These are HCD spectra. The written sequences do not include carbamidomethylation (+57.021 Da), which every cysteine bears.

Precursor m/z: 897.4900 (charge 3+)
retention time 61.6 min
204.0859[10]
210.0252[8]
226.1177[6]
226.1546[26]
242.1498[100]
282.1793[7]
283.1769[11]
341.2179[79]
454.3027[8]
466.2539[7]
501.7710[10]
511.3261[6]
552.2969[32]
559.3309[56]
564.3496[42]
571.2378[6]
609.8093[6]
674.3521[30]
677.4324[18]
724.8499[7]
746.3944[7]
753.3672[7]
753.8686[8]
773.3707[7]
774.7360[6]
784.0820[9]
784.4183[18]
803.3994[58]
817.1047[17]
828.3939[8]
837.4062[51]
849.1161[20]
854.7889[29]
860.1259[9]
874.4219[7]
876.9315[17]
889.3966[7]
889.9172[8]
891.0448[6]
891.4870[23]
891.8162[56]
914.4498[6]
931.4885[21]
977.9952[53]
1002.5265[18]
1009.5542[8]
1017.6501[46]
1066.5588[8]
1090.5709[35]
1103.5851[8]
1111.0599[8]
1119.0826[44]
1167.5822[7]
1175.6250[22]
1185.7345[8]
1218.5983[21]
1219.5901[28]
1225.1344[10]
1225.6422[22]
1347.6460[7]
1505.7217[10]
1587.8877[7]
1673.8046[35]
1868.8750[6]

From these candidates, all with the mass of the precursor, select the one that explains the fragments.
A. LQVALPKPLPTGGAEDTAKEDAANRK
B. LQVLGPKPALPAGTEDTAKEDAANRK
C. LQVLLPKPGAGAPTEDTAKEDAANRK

B

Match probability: 99%
Peak annotations: 226.1177 [int. PAG], 226.1546 [int. PK], 242.1498 [b2], 282.1793 [int. PAL], 283.1769 [int. GPK], 341.2179 [b3], 454.3027 [b4], 466.2539 [y8(2+)], 501.7710 [y9(2+)], 511.3261 [b5], 552.2969 [y10(2+)], 559.3309 [y5], 571.2378 [int. PAGTED], 609.8093 [y11(2+)], 674.3521 [y6], 724.8499 [y13(2+)], 753.3672 [y14(2+)], 753.8686 [y14(2+) isotope], 784.0820 [y23(3+)], 784.4183 [y23(3+) isotope], 803.3994 [y7], 817.1047 [y24(3+)], 828.3939 [y16-18(2+)], 837.4062 [y16(2+)], 891.4870 [prec-18(3+)], 891.8162 [prec-17(3+)], 931.4885 [y8], 977.9952 [y19(2+)], 1002.5265 [y9], 1017.6501 [b10], 1066.5588 [b21(2+)], 1090.5709 [y21(2+)], 1103.5851 [y10], 1119.0826 [y22(2+)], 1175.6250 [y23(2+)], 1185.7345 [b12], 1218.5983 [y11], 1225.1344 [y24(2+)], 1225.6422 [y24(2+) isotope], 1347.6460 [y12], 1505.7217 [y14], 1587.8877 [b16], 1673.8046 [y16]